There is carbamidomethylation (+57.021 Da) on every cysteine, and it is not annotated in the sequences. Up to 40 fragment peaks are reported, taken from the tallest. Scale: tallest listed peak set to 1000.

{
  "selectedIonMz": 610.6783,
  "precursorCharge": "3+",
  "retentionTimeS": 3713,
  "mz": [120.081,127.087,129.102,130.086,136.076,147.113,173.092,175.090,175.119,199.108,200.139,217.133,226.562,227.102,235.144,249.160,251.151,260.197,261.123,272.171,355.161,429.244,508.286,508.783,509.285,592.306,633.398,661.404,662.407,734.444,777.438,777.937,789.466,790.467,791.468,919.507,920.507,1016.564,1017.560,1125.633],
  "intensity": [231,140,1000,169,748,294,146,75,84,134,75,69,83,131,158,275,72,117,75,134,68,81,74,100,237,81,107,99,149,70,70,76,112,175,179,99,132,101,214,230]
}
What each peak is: 120.08 F immonium, 129.10 y1-H2O, 130.09 y1-NH3, 136.08 Y immonium, 147.11 y1, 249.16 a2, 260.20 y2, 429.24 internal-KDGK, 633.40 y5, 734.44 y6, 777.44 y13^2, 777.94 y13^2 M+1, 1125.63 y9
Interpretation: IYKDGKPFFTPYIIK
P(correct): 90%
Not ruled out: -
Elemental formula: C92H136N18O21
Backbone bonds with an ion: 6 of 14
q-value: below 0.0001
Protein match: 5'-nucleotidase/2',3'-cyclic phosphodiesterase-like hydrolase (Ferpe_0915, H9UBY3)
Organism: Fervidobacterium pennivorans

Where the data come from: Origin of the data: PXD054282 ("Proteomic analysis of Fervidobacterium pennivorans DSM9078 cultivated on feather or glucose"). Sample: Fervidobacterium pennivorans DSM 9078. Experimental condition: strain: DSM 9078; genome: CP003260. Digestion of the proteins employed trypsin. Acquired on Orbitrap Exploris 480.